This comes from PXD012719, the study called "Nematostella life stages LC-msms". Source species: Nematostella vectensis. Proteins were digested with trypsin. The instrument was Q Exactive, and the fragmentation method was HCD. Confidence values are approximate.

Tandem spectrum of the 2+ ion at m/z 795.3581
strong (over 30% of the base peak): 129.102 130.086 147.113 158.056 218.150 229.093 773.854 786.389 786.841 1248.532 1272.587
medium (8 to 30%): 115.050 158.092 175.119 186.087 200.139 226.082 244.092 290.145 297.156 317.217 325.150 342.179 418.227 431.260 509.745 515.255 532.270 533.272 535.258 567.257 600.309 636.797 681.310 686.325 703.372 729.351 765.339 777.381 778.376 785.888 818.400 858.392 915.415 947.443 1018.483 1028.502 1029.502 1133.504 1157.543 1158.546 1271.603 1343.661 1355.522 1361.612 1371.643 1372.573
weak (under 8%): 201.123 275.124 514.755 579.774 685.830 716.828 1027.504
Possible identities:
  [Carbamyl]-NAIDDAEDREAEAK: very likely
Calculated monoisotopic mass: 1588.6965 Da
Mass error: +3.2 ppm
Matched intensity: 54%
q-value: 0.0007
Protein's organism: Nematostella vectensis
Assigned peaks: 129.10 y1-H2O, 130.09 y1-NH3, 147.11 y1, 158.06 b1, 200.14 y2-H2O, 201.12 y2-NH3, 218.15 y2, 229.09 b2, 325.15 b3-NH3, 342.18 b3, 418.23 y4, 509.75 y9++, 567.26 y10++, 681.31 y12++, 703.37 y6, 716.83 y13++, 786.84 parent-NH3++, 818.40 y7, 947.44 y8, 1018.48 y9, 1133.50 y10, 1248.53 y11, 1355.52 b12-NH3, 1361.61 y12, 1372.57 b12